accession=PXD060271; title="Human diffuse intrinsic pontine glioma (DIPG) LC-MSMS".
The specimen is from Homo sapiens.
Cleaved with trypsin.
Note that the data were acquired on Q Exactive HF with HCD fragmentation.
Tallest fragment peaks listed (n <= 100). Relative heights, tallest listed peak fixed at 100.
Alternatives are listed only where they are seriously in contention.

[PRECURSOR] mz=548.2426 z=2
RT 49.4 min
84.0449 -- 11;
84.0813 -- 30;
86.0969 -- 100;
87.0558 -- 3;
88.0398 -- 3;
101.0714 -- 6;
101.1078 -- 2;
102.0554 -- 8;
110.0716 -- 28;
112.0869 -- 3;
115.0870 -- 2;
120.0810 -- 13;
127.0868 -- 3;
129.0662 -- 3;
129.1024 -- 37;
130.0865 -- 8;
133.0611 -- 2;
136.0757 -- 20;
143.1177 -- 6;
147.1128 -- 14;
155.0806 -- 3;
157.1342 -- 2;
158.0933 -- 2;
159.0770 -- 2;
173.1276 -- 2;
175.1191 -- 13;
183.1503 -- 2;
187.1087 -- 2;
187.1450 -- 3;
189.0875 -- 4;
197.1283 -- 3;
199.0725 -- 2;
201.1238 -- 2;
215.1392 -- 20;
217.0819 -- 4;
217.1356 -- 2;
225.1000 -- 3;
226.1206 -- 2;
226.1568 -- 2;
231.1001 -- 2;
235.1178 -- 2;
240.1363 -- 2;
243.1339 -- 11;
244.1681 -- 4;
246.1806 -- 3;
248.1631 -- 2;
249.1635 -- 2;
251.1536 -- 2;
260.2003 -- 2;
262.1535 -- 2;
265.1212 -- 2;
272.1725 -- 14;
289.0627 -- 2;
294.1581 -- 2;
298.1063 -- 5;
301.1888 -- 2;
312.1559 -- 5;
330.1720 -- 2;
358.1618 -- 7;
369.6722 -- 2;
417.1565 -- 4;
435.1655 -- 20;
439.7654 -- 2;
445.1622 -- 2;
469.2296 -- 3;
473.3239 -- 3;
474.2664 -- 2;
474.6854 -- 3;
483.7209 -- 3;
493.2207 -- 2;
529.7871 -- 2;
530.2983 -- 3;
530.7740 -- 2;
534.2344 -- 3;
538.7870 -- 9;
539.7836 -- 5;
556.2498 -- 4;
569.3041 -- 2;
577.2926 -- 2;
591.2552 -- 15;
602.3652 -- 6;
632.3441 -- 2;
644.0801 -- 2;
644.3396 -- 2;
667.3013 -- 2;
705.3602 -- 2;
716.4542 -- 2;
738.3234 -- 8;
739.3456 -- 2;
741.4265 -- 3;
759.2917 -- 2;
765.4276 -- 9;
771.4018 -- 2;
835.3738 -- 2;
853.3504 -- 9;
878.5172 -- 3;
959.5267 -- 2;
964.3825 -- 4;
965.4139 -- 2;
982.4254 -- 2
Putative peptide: IEDFGVHC(triox)K [90%]
Mods: trioxidation on C8; Chemical formula: C46H70N12O17S; Calculated monoisotopic mass: 1094.4703 Da; Precursor mass error: +0.4 ppm; Matched intensity: 59%; Backbone bonds with an ion: 7 of 8; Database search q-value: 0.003; Source protein: COP9 signalosome complex subunit 5 (COPS5, Q92905); Protein's organism: Homo sapiens; Stretches of unproven order: I1-E2
Annotation:
84.0449: Imm-E-H2O
84.0813: Imm-K-NH3
86.0969: Imm-L/I
88.0398: Imm-D
101.1078: Imm-K
102.0554: Imm-E
110.0716: Imm-H
120.0810: Imm-F
129.1024: y1-H2O
130.0865: y1-NH3
147.1128: y1
215.1392: a2
243.1339: b2
289.0627: int HC(triox)
294.1581: int GVH
298.1063: y2
358.1618: b3
417.1565: y3-H2O
435.1655: y3
534.2344: y4
591.2552: y5
738.3234: y6
853.3504: y7
964.3825: y8-H2O